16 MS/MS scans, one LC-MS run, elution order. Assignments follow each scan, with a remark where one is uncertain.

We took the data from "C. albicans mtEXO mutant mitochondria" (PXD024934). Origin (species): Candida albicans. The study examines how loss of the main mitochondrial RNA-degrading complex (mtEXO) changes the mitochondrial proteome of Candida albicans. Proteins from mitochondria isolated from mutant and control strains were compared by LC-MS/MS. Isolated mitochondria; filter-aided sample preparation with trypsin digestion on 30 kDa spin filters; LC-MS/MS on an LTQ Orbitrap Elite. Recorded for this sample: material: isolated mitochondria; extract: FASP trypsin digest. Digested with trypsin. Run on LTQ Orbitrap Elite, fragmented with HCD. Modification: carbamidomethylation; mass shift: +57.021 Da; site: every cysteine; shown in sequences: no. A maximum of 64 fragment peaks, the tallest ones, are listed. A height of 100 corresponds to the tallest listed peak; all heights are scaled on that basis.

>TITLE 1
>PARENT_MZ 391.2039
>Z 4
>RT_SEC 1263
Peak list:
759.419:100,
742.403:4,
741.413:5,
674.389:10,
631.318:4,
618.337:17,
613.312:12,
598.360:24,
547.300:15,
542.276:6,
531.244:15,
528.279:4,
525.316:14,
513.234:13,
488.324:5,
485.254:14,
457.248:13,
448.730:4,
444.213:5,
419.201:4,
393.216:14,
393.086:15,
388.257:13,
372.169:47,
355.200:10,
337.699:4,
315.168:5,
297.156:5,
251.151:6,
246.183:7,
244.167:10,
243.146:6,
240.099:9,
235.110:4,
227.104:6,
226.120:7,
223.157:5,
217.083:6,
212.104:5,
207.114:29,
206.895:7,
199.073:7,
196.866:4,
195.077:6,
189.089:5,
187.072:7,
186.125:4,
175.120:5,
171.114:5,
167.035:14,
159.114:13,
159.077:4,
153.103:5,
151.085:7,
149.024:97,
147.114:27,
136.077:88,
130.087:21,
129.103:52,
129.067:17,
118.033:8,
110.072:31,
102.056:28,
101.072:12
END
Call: KGEESVEQGENKVK picked at isotope +1 (prob. 98%)
Ion assignments: 101.07 Q immonium | 102.06 E immonium | 129.10 y1-18 | 130.09 y1-17 | 147.11 y1 | 186.13 b2 | 246.18 y2 | 297.16 b3-18 | 315.17 b3 | 337.70 y6(2+) | 393.22 y7-17(2+) | 444.21 b4 | 457.25 y8-18(2+) | 488.32 y4 | 513.23 b5-18 | 531.24 b5 | 674.39 y6

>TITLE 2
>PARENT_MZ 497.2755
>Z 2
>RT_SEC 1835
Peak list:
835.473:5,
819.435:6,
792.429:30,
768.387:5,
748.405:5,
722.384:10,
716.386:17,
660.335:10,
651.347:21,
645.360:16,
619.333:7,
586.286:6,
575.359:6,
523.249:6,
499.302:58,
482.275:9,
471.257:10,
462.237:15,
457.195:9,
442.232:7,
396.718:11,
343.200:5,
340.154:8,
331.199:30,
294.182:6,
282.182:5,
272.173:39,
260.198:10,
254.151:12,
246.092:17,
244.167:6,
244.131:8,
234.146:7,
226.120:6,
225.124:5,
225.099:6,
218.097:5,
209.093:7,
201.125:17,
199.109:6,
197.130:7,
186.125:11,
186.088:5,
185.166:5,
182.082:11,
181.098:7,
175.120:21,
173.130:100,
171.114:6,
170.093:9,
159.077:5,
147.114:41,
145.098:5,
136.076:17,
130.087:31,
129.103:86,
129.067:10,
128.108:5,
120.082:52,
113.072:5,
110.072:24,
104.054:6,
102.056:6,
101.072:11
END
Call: SIFGKEPSK picked at isotope +1 (prob. 98%)
Ion assignments: 102.06 E immonium | 120.08 F immonium | 129.10 y1-18 | 130.09 y1-17 | 147.11 y1 | 173.13 a2 | 201.13 b2 | 234.15 y2 | 331.20 y3 | 396.72 y7(2+) | 442.23 y4-18 | 462.24 FGKE internal | 645.36 y6 | 792.43 y7

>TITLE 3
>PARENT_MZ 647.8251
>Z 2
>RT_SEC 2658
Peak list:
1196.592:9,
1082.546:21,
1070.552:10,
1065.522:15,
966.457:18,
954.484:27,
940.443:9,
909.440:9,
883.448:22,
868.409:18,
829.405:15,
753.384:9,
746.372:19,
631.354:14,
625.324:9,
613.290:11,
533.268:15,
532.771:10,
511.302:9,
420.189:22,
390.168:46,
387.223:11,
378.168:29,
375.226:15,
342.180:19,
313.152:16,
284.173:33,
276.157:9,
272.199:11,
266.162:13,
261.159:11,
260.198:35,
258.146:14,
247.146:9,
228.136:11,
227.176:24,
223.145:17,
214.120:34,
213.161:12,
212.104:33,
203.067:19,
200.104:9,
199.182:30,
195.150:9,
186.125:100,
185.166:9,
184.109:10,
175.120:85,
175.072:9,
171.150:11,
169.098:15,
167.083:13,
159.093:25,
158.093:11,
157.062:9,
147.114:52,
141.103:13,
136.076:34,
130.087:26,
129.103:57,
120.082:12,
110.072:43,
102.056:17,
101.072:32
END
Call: PNTLDQSYVEK picked at isotope +1 (prob. 99%)
Ion assignments: 101.07 Q immonium | 102.06 E immonium | 129.10 y1-18 | 130.09 y1-17 | 136.08 Y immonium | 147.11 y1 | 184.11 a2 | 212.10 b2 | 258.15 y2-18 | 276.16 y2 | 313.15 b3 | 375.23 y3 | 532.77 y9-18(2+) | 533.27 y9-18(2+)+i | 625.32 y5 | 753.38 y6 | 868.41 y7 | 1065.52 y9-17 | 1082.55 y9 | 1196.59 y10

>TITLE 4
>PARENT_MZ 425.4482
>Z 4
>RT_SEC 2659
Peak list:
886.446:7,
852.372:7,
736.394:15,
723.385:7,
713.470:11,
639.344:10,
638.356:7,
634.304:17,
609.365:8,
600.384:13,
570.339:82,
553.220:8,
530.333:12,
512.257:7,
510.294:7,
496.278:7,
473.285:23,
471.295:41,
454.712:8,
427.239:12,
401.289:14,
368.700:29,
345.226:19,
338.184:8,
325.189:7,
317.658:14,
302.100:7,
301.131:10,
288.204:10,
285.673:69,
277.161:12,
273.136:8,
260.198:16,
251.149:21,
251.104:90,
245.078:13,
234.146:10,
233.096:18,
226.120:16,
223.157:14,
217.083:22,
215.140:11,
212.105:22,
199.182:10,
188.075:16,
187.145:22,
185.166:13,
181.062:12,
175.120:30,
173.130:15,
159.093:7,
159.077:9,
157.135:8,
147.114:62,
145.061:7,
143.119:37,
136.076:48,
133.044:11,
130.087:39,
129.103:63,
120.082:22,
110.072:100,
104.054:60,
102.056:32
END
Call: MEN[Deamidated]GELHYHDPNLK picked at isotope +1 (prob. 85%); alternatively other (prob. 15%)
Ion assignments: 102.06 E immonium | 104.05 M immonium | 110.07 H immonium | 129.10 y1-18 | 130.09 y1-17 | 136.08 Y immonium | 147.11 y1 | 233.10 a2 | 260.20 y2 | 302.10 EN[Deamidated]G internal | 325.19 PNL internal | 471.30 y4 | 512.26 y8(2+) | 553.22 HYHD internal | 723.39 y6 | 886.45 y7

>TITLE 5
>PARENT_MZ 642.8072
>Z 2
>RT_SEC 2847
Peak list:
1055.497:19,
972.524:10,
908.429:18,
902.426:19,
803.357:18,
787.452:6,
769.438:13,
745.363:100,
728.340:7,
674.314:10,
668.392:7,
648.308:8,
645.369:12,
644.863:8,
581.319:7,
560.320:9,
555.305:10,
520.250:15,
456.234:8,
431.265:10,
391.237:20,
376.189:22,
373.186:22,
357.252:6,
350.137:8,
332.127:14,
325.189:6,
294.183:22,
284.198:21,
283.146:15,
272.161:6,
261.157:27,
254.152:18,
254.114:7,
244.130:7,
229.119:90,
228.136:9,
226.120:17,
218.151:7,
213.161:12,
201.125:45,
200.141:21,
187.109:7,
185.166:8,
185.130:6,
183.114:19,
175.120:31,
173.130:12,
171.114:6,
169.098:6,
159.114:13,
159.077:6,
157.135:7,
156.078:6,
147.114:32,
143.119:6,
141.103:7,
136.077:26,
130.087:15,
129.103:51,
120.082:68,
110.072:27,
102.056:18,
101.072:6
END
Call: VEFYPQSGSNR picked at isotope +1 (prob. 99%)
Ion assignments: 101.07 Q immonium | 102.06 E immonium | 120.08 F immonium | 136.08 Y immonium | 175.12 y1 | 201.13 a2 | 226.12 PQ internal | 229.12 b2 | 373.19 y7(2+) | 376.19 b3 | 520.25 y5 | 648.31 y6 | 728.34 y7-17 | 745.36 y7 | 908.43 b8 | 1055.50 y9

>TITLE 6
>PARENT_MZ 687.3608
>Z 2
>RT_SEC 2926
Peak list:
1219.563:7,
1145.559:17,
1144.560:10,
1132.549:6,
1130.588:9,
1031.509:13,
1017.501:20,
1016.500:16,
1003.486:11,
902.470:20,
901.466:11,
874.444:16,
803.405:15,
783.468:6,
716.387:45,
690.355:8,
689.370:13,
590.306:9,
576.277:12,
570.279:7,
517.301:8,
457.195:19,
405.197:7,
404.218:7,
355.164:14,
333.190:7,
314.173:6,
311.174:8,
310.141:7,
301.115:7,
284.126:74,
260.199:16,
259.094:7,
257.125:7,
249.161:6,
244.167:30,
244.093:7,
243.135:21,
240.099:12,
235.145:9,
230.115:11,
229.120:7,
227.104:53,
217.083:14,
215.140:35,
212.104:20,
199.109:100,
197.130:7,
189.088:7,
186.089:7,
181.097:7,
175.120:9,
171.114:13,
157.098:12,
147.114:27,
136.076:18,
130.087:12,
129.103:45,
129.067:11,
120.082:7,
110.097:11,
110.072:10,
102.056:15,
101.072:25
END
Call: ELVEEQQLQEK picked at isotope +1 (prob. 80%); alternatively other (prob. 20%)
Ion assignments: 101.07 Q immonium | 102.06 a1 | 129.10 y1-18 | 130.09 y1-17 | 147.11 y1 | 215.14 a2 | 243.14 b2 | 314.17 y5-18(2+) | 404.22 y3 | 517.30 y4 | 902.47 y7 | 1031.51 y8 | 1130.59 y9

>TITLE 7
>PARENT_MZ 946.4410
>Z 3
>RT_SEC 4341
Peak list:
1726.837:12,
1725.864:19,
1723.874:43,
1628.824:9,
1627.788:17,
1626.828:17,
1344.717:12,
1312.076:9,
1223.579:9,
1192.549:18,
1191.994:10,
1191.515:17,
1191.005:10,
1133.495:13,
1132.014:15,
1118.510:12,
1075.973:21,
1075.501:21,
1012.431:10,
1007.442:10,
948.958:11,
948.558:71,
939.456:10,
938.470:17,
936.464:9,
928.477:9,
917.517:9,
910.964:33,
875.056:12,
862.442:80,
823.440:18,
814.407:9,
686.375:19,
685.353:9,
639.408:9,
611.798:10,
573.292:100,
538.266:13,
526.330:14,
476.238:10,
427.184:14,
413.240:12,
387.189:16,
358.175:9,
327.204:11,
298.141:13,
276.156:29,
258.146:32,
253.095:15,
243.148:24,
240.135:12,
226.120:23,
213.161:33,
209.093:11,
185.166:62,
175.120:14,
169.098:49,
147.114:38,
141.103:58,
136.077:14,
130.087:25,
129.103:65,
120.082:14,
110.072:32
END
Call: LVNKDDKDFDMYEFHDHLPAEEK picked at isotope +2 (prob. 99%)
Ion assignments: 110.07 H immonium | 120.08 F immonium | 129.10 y1-18 | 130.09 y1-17 | 136.08 Y immonium | 141.10 PA-28 internal | 147.11 y1 | 169.10 PA internal | 185.17 a2 | 213.16 b2 | 243.15 NK internal | 253.10 HD internal | 258.15 y2-18 | 276.16 y2 | 298.14 PAE internal | 327.20 b3 | 358.18 NKD internal | 387.19 y3-18 | 427.18 PAEE internal | 476.24 y4 | 573.29 y5 | 611.80 y10(2+) | 685.35 b6 | 686.38 y6 | 823.44 y7 | 875.06 y21(3+) | 928.48 b8 | 938.47 y8 | 1075.97 y17(2+) | 1132.01 b18(2+) | 1133.50 y18(2+) | 1191.01 y19(2+) | 1191.52 y19(2+)+i | 1312.08 y21(2+)

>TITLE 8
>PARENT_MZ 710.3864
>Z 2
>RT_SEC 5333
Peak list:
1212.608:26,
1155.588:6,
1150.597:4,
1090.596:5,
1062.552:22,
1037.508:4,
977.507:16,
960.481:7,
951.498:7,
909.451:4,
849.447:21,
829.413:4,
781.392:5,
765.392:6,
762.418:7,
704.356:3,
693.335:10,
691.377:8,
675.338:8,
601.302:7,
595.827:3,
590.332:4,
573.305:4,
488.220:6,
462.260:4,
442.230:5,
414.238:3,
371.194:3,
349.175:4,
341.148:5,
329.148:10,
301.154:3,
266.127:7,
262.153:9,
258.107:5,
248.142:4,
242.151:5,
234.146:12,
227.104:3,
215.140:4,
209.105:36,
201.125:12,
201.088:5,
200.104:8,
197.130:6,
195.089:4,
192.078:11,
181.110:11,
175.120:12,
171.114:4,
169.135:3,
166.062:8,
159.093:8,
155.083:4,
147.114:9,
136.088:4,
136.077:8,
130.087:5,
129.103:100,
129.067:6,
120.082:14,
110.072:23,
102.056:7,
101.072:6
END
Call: DLKPENFLIDSK picked at isotope +1 (prob. 90%)
Ion assignments: 102.06 E immonium | 120.08 F immonium | 129.10 y1-18 | 130.09 y1-17 | 147.11 y1 | 201.13 a2 | 234.15 y2 | 349.18 y3 | 462.26 y4 | 595.83 y10(2+) | 1062.55 y9

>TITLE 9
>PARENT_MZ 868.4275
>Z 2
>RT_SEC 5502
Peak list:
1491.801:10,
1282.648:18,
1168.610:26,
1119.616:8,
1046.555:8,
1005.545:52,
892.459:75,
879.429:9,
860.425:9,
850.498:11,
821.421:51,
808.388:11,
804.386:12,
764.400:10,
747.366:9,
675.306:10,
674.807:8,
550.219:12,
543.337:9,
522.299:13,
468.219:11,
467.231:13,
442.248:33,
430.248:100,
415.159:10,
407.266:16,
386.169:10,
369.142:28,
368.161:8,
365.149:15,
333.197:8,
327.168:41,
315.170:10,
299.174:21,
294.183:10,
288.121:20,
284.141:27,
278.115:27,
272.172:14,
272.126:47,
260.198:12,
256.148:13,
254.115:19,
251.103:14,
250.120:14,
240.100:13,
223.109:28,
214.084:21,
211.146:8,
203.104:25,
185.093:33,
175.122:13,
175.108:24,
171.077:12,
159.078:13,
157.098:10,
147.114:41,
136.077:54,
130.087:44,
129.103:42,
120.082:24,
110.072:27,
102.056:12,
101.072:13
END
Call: TTSYNYLAGNQDFIK picked at isotope +1 (prob. 99%)
Ion assignments: 101.07 Q immonium | 120.08 F immonium | 129.10 y1-18 | 130.09 y1-17 | 136.08 Y immonium | 147.11 y1 | 175.11 a2 | 185.09 b2-18 | 203.10 b2 | 223.11 SY-28 internal | 250.12 YN-28 internal | 251.10 SY internal | 260.20 y2 | 272.13 b3-18 | 278.12 YN internal | 365.15 SYN internal | 407.27 y3 | 415.16 GNQD internal | 522.30 y4 | 550.22 b5-17 | 747.37 y6-17 | 764.40 y6 | 804.39 y7-17 | 808.39 y14-18(2+) | 821.42 y7 | 892.46 y8 | 1005.55 y9 | 1168.61 y10 | 1282.65 y11

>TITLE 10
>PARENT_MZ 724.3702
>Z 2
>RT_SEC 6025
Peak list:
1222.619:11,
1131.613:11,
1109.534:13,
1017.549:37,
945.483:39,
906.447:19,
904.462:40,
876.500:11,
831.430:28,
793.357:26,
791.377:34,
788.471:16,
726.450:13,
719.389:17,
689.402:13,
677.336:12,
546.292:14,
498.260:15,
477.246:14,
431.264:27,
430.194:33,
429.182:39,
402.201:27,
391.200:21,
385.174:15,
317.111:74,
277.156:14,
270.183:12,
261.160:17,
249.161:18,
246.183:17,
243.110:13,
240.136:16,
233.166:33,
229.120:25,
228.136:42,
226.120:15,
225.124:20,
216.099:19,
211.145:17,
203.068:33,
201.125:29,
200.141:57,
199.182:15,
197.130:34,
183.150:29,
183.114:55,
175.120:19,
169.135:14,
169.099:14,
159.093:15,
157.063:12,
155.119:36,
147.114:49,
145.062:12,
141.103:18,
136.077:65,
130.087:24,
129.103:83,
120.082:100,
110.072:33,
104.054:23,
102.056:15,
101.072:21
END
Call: SDNILLNMDGNIK picked at isotope +1 (prob. 99%)
Ion assignments: 104.05 M immonium | 129.10 y1-18 | 130.09 y1-17 | 147.11 y1 | 203.07 b2 | 317.11 b3 | 402.20 a4 | 430.19 b4 | 431.26 y4 | 546.29 y5 | 677.34 y6 | 791.38 y7 | 904.46 y8 | 1017.55 y9

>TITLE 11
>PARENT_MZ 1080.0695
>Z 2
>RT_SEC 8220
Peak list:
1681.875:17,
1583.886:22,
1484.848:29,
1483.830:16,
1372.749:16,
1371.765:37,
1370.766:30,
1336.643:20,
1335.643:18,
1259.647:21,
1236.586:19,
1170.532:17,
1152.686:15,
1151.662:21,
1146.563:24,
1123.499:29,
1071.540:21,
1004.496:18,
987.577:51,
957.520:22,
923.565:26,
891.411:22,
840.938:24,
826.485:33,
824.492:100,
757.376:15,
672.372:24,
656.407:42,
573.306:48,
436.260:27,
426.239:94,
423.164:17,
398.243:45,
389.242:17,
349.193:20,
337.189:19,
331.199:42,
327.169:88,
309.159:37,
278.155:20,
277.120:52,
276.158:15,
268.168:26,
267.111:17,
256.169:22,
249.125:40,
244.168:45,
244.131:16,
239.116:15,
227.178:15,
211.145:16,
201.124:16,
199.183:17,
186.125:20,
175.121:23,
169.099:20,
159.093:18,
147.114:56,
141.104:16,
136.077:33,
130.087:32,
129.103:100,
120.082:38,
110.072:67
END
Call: EFLSPSDSGLHPPFLAIAMK picked at isotope +2 (prob. 80%); alternatively other (prob. 20%)
Ion assignments: 110.07 H immonium | 120.08 F immonium | 129.10 y1-18 | 130.09 y1-17 | 147.11 y1 | 249.13 a2 | 256.17 AIA internal | 277.12 b2 | 278.16 y2 | 349.19 y3 | 987.58 y9

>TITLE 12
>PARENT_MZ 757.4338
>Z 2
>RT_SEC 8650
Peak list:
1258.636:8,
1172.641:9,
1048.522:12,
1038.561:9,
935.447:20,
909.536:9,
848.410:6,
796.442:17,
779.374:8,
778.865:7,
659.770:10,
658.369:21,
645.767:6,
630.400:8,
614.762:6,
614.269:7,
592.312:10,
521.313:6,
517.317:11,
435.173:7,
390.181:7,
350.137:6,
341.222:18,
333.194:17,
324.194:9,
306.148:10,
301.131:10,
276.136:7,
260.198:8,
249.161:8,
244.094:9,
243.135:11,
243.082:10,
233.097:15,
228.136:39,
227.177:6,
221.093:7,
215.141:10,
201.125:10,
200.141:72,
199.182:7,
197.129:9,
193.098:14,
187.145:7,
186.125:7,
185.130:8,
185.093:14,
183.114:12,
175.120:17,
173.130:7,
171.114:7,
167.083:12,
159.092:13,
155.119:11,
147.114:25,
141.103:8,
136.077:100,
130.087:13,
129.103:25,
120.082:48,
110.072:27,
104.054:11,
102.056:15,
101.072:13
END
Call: NLLENEGIIALWK picked at isotope +1 (prob. 99%)
Ion assignments: 102.06 E immonium | 129.10 y1-18 | 130.09 y1-17 | 147.11 y1 | 159.09 W immonium | 200.14 a2 | 228.14 b2 | 324.19 b3-17 | 333.19 y2 | 341.22 b3 | 517.32 y4 | 630.40 y5 | 1172.64 y10

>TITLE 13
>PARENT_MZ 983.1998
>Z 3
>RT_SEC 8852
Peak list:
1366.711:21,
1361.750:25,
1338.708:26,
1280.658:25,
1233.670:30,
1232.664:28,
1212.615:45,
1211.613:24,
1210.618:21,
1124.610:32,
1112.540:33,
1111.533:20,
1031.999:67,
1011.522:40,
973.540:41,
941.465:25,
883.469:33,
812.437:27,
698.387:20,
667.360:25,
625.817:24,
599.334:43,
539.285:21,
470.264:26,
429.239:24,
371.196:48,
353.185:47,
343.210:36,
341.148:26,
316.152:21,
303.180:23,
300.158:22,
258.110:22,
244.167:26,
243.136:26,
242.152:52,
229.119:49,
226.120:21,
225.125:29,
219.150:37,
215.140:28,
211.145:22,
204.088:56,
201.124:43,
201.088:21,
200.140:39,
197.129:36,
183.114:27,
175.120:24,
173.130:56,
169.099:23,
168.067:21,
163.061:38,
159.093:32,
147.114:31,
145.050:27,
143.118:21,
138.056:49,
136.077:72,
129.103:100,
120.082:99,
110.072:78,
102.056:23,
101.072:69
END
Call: VPQIKPEDVDEIVFGGVLQANVGQAPAR picked at isotope +1 (prob. 90%)
Ion assignments: 101.07 Q immonium | 102.06 E immonium | 120.08 F immonium | 175.12 y1 | 197.13 b2 | 343.21 y3 | 599.33 y6 | 625.82 b11(2+) | 698.39 y7 | 812.44 y8 | 883.47 y9 | 1011.52 y10 | 1124.61 y11 | 1366.71 y26-18(2+)

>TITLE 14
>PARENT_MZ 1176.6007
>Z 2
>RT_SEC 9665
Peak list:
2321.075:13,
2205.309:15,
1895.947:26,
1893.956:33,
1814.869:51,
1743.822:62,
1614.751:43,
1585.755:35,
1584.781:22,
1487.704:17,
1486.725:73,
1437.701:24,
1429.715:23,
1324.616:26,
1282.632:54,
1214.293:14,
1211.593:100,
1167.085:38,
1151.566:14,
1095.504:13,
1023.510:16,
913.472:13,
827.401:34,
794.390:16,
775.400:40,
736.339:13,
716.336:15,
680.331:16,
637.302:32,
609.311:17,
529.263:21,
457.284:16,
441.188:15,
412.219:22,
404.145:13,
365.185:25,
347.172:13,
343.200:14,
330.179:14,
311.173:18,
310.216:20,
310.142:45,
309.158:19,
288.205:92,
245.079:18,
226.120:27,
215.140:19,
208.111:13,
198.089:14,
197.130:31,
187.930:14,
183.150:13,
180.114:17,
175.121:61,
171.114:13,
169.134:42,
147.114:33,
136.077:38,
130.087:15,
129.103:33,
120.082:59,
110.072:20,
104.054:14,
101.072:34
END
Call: QPTMPVLFLTEAGTAPMYDIR picked at isotope +1 (prob. 90%)
Ion assignments: 101.07 a1 | 104.05 M immonium | 120.08 F immonium | 136.08 Y immonium | 175.12 y1 | 208.11 b2-18 | 226.12 b2 | 288.21 y2 | 309.16 b3-18 | 310.14 b3-17 | 310.22 PVL internal | 441.19 b4-17 | 457.28 PVLF internal | 637.30 b6-17 | 794.39 y6 | 1023.51 y9 | 1167.09 precursor-18(2+) | 1324.62 y12 | 1437.70 y13 | 1584.78 y14 | 1893.96 y17

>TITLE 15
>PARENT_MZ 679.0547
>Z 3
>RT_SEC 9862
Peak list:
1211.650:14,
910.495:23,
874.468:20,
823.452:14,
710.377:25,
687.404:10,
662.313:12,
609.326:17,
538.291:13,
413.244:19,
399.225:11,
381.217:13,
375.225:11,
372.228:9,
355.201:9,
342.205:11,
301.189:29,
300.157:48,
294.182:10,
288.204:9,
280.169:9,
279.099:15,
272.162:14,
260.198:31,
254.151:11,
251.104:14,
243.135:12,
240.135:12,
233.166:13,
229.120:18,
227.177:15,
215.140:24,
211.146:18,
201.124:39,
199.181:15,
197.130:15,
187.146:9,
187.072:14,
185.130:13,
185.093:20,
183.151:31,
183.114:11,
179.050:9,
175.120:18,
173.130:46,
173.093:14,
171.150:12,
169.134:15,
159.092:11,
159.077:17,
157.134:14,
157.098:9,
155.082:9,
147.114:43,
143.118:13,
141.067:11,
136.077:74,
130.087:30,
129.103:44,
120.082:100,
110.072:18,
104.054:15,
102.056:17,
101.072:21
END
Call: ADILLSPITSLSLTAYDIK picked at isotope +1 (prob. 99%)
Ion assignments: 129.10 y1-18 | 130.09 y1-17 | 136.08 Y immonium | 147.11 y1 | 159.08 a2 | 187.07 b2 | 260.20 y2 | 272.16 a3 | 300.16 b3 | 342.21 DIL internal | 375.23 y3 | 399.23 SPIT internal | 413.24 b4 | 538.29 y4 | 609.33 y5 | 710.38 y6 | 823.45 y7 | 910.50 y8 | 1211.65 y11

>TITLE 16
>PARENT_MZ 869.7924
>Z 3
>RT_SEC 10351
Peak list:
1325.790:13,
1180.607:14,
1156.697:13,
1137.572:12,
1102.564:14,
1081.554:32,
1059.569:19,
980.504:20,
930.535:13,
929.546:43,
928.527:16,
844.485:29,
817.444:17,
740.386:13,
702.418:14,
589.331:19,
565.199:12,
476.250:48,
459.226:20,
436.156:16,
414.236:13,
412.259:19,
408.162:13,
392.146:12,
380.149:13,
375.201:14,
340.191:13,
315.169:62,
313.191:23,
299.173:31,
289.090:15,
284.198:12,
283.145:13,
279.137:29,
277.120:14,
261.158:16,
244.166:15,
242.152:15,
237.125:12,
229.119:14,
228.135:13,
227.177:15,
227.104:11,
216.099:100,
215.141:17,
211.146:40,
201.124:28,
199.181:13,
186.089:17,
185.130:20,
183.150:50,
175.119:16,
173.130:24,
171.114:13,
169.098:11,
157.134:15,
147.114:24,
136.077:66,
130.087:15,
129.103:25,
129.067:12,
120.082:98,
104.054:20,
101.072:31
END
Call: TNVVLGQLLGMADNVTYDLITNNK picked at isotope +1 (prob. 95%)
Ion assignments: 101.07 Q immonium | 104.05 M immonium | 129.10 y1-18 | 130.09 y1-17 | 136.08 Y immonium | 147.11 y1 | 216.10 b2 | 261.16 y2 | 284.20 LLG internal | 299.17 LGQ internal | 313.19 NVV internal | 315.17 b3 | 375.20 y3 | 380.15 TYD internal | 412.26 LGQL internal | 414.24 b4 | 459.23 y4-17 | 476.25 y4 | 589.33 y5 | 702.42 y6 | 817.44 y7 | 980.50 y8 | 1081.55 y9 | 1180.61 y10